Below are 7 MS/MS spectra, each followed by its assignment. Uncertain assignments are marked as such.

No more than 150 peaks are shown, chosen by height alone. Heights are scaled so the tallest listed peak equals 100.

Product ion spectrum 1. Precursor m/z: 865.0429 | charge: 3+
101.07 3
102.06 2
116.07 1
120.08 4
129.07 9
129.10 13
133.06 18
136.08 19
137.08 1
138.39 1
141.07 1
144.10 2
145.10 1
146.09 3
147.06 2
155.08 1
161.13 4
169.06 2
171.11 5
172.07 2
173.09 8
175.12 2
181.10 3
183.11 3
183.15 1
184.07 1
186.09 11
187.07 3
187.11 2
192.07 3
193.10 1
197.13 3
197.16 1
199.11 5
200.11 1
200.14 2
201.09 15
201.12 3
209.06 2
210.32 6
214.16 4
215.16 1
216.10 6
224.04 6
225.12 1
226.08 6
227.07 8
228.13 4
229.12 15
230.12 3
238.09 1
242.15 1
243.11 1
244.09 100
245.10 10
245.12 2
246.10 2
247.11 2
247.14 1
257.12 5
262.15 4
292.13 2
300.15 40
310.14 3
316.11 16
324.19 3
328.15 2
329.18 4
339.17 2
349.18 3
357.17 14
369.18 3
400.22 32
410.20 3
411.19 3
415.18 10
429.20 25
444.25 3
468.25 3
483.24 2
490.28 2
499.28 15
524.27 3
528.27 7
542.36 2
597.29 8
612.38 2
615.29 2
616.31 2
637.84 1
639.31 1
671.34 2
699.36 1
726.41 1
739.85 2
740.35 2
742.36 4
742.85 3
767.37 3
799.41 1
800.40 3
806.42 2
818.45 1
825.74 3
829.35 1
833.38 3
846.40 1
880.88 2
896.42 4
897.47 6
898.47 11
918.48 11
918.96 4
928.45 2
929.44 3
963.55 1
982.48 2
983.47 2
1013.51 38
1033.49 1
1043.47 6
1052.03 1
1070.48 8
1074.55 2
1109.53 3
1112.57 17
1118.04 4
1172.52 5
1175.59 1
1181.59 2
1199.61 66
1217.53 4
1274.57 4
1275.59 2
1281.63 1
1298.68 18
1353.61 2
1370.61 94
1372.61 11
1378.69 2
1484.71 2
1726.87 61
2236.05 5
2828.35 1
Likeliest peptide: YQANDQLPTESEFC[+71.0371]EQYDVSR (90%)
Interpreted peaks: 136.08 is imm. Y, 1217.53 is y9, 262.15 is y2, 120.08 is imm. F, 896.42 is y7, 101.07 is imm. Q, 767.37 is y6, 833.38 is b7, 175.12 is y1, 292.13 is b2, 880.88 is y14²⁺, 102.06 is imm. E, 245.12 is y2-NH3, 639.31 is y5, 137.08 is imm. Y+i

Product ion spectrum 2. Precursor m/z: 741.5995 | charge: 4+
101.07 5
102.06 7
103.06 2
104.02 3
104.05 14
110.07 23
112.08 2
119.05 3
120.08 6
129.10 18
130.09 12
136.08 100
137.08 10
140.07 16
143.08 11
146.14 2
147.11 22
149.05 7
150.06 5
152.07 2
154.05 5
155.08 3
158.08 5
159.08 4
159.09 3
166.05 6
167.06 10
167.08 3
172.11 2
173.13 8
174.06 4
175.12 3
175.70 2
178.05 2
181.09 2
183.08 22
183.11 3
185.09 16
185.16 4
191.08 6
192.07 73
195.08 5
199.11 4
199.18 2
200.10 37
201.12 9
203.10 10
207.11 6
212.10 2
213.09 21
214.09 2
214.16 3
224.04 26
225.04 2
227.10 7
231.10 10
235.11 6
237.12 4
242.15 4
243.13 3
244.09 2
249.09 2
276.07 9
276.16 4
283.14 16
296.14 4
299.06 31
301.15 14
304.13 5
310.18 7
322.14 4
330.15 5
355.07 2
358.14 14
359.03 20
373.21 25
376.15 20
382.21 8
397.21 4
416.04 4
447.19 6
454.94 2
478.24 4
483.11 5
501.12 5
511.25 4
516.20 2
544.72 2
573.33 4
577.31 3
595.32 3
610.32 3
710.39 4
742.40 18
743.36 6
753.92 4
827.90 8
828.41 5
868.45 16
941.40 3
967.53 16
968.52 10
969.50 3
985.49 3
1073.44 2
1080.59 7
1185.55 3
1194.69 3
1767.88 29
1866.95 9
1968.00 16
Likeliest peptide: ETYASMPEDERENAM[Oxidation]LIVSAHSLPEK (55%) or ETYASM[Oxidation]PEDERENAMLIVSAHSLPEK (35%)
The peaks do not settle the modification site.
Interpreted peaks under the best match: 136.08 is imm. Y, 373.21 is y3, 110.07 is imm. H, 147.11 is y1, 213.09 is b2-H2O, 376.15 is b3-H2O, 129.10 is y1-H2O, 868.45 is y8, 967.53 is y9, 358.14 is internal MPE, 104.05 is imm. M, 130.09 is y1-NH3, 203.10 is a2, 231.10 is b2, 137.08 is imm. Y+i, 382.21 is y7-H2O²⁺, 1080.59 is y10, 102.06 is a1, 447.19 is b4-H2O, 304.13 is internal YAS-H2O, 322.14 is internal YAS, 276.16 is y2, 573.33 is y5, 710.39 is y6, 214.09 is b2-H2O+i

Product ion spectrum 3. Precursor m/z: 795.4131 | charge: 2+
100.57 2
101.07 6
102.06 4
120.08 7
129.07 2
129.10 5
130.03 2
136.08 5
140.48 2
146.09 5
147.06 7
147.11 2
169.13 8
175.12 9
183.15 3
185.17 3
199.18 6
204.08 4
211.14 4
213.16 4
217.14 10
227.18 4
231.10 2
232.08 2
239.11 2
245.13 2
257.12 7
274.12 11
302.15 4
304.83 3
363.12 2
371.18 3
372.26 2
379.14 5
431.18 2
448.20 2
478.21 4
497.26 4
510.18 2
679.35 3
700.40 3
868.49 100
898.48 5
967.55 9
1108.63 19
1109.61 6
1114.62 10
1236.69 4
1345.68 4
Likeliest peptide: LMGC[+71.0371]FVPAPSEVIR (90%)
Interpreted peaks: 868.49 is y8, 217.14 is a2, 1114.62 is y10, 967.55 is y9, 175.12 is y1, 120.08 is imm. F, 379.14 is internal GC[+71.0371]F, 1345.68 is y12, 302.15 is b3, 204.08 is internal GC[+71.0371]-CO, 478.21 is internal GC[+71.0371]FV, 213.16 is internal VI, 102.06 is imm. E, 185.17 is internal VI-CO, 700.40 is y6, 245.13 is b2, 232.08 is internal GC[+71.0371], 510.18 is internal MGC[+71.0371]F

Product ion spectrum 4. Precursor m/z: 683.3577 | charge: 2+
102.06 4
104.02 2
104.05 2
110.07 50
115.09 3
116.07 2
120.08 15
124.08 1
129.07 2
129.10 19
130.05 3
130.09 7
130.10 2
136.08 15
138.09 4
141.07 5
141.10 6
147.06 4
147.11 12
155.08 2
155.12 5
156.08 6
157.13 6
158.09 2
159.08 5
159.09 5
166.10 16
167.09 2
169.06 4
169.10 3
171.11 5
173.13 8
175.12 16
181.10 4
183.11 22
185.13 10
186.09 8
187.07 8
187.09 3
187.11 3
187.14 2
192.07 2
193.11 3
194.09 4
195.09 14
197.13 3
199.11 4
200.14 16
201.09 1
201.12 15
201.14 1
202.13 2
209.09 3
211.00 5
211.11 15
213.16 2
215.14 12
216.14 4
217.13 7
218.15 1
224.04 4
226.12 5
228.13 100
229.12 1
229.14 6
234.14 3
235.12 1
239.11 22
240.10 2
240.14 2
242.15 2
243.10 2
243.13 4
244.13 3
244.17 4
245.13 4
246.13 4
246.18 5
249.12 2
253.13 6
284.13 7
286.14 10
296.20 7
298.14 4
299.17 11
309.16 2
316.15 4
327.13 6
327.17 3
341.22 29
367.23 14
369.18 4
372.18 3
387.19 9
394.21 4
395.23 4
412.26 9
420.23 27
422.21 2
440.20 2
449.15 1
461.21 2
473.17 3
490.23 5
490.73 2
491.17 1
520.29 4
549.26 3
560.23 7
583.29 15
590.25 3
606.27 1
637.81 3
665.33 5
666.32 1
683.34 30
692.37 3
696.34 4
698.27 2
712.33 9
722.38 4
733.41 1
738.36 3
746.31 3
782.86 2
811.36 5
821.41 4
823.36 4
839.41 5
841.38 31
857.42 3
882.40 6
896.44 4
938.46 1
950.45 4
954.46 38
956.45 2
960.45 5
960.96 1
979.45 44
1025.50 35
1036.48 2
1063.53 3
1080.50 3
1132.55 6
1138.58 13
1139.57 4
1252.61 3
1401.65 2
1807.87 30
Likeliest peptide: INLAIEEYC[+71.0371]VK (90%)
Interpreted peaks: 228.13 is b2, 954.46 is y7, 1025.50 is y8, 841.38 is y6, 341.22 is b3, 420.23 is y3, 129.10 is y1-H2O, 200.14 is a2, 583.29 is y4, 136.08 is imm. Y, 211.11 is b2-NH3, 1138.58 is y9, 147.11 is y1, 299.17 is internal NLA, 712.33 is y5, 412.26 is b4, 130.09 is y1-NH3, 229.14 is b2+i, 246.18 is y2, 395.23 is b4-NH3, 102.06 is imm. E, 823.36 is y6-H2O, 372.18 is internal IEE, 201.14 is a2+i

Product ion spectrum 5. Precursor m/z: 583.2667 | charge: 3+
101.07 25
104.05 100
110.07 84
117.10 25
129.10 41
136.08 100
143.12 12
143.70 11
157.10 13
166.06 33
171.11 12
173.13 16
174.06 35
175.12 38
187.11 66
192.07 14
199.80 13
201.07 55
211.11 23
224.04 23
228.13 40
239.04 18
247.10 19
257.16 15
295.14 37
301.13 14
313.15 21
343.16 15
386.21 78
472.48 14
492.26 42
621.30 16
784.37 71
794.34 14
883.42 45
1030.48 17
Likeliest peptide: YHPHGDSAVYESMVR (90%)
PTMs: none | Precursor error: -0.1 ppm | Matched intensity: 41% | Backbone bonds with an ion: 5 of 14
Interpreted peaks: 136.08 is imm. Y, 104.05 is imm. M, 110.07 is imm. H, 784.37 is y6, 492.26 is y4, 175.12 is y1, 621.30 is y5, 257.16 is y2-NH3, 301.13 is b2, 143.12 is internal AV-CO, 171.11 is internal AV

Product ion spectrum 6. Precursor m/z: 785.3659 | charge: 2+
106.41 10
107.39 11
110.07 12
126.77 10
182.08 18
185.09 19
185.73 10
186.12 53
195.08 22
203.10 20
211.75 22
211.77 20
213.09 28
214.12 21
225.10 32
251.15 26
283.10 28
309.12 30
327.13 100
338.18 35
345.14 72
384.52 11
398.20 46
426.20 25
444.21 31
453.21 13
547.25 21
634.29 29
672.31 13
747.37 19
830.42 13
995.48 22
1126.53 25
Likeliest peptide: ETNVMTFLSHLDY (99%)
PTMs: none | Precursor error: -0.5 ppm | Matched intensity: 68% | Backbone bonds with an ion: 7 of 12
Interpreted peaks: 327.13 is b3-H2O, 345.14 is b3, 186.12 is internal NV-CO, 338.18 is internal LSH, 225.10 is internal SH, 444.21 is b4, 634.29 is y5, 213.09 is b2-H2O, 251.15 is internal HL, 426.20 is b4-H2O, 1126.53 is y9, 995.48 is y8, 547.25 is y4, 214.12 is internal NV, 203.10 is a2, 747.37 is y6, 182.08 is y1, 110.07 is imm. H

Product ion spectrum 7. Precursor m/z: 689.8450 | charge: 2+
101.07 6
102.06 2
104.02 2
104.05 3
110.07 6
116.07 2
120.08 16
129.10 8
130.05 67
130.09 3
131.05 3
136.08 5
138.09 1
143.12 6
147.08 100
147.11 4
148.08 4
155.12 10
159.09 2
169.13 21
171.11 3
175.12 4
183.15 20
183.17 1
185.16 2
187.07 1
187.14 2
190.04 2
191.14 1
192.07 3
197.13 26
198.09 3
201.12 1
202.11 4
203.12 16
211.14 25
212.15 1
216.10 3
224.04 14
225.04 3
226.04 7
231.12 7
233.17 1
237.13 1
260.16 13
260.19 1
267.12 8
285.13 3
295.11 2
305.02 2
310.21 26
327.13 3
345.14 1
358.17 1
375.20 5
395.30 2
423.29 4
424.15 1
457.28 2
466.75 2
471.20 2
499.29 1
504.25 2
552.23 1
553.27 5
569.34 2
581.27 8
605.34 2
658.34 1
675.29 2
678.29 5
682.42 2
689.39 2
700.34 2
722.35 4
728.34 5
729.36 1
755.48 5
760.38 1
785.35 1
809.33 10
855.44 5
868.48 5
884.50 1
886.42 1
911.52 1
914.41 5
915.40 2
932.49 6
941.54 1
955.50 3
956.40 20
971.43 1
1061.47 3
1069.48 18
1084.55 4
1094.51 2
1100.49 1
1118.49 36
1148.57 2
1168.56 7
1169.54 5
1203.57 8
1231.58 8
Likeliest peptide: LPVIFMC[+71.0371]ENNK (90%)
Interpreted peaks: 310.21 is b3, 211.14 is b2, 956.40 is y7, 183.15 is a2, 1069.48 is y8, 120.08 is imm. F, 809.33 is y6, 129.10 is y1-H2O, 1168.56 is y9, 678.29 is y5, 375.20 is y3, 147.11 is y1, 423.29 is b4, 104.05 is imm. M, 130.09 is y1-NH3, 457.28 is internal PVIF, 395.30 is a4, 504.25 is y4, 102.06 is imm. E, 358.17 is y3-NH3, 212.15 is b2+i

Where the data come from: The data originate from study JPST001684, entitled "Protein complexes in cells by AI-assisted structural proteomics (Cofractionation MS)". Species sampled: Bacillus subtilis subsp. subtilis str. 168. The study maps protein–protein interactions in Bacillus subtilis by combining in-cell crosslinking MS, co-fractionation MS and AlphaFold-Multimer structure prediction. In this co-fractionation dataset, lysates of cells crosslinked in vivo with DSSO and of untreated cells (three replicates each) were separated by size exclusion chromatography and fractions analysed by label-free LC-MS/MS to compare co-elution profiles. Protein digestion was performed with trypsin. The instrument used was Q Exactive.